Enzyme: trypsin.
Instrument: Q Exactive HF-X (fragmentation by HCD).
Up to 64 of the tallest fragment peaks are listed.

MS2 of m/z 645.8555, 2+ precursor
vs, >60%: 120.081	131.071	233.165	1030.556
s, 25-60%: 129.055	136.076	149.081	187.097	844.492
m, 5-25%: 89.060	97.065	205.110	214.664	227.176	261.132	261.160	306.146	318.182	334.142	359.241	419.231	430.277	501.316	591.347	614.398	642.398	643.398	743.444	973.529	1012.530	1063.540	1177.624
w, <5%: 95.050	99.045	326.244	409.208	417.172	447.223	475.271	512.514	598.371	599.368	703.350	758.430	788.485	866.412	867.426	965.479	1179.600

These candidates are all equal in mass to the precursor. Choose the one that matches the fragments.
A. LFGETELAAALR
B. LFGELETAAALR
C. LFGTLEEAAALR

Answer A: LFGETELAAALR. How many b and y ions does each candidate match? 12 for A, 10 for B and 9 for C.

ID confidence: 0.99
Assignments: 120.081 imm F, 233.165 a2, 261.160 b2, 318.182 b3, 334.142 internal FGE, 359.241 y3, 419.231 a4, 430.277 y4, 447.223 b4, 501.316 y5, 614.398 y6, 743.444 y7, 844.492 y8, 973.529 y9, 1030.556 y10, 1177.624 y11